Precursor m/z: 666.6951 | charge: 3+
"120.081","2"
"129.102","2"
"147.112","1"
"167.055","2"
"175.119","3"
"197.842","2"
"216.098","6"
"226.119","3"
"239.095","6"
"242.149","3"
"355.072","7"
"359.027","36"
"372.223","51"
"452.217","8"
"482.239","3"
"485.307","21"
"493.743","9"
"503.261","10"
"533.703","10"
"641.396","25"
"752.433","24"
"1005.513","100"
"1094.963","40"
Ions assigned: 120.081 Imm-F, 129.102 y_1-H2O, 147.112 y_1, 226.119 int PGA, 372.223 y_4, 485.307 y_5, 641.396 y_7, 752.433 y_8-NH3
First choice: FALTM[Oxidation]EPPAAALQGVIPGAK
Confidence: 60%

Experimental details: The sample was obtained from Chlamydomonas reinhardtii. Experimental condition: material: cells, membrane-enriched pellet; treatment: control (UV-B blocked); time: 16 h; medium: High Salt Medium. The sample was digested using trypsin. Measurements were performed with Q Exactive HF as the instrument.